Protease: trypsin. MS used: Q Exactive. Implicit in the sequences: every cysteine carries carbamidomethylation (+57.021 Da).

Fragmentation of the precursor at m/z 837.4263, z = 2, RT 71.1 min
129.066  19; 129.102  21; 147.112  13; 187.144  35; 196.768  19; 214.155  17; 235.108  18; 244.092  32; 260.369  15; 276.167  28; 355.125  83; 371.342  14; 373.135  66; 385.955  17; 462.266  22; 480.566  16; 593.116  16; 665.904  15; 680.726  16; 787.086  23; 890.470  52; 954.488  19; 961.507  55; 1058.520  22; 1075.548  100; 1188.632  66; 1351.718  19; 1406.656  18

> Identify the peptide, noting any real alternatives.
1. EDQLLNASNNISVTR, probability 99%

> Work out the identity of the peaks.
244.09 int(DQ) | 276.17 y2 | 355.13 b3-H2O | 373.14 b3 | 462.27 y4 | 890.47 y8 | 961.51 y9 | 1058.52 y10-NH3 | 1075.55 y10 | 1188.63 y11

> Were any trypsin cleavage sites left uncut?
Missed cleavages: none.

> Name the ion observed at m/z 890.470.
The signal at m/z 890.470 is annotated y8: the last 8 residues (SNNISVTR), charge 1+.

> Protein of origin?
Rho-associated protein kinase (rock2a, A0A8C4I9M4), residues 404 to 418.

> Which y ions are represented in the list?
y2, y4, y8, y9, y10 and y11.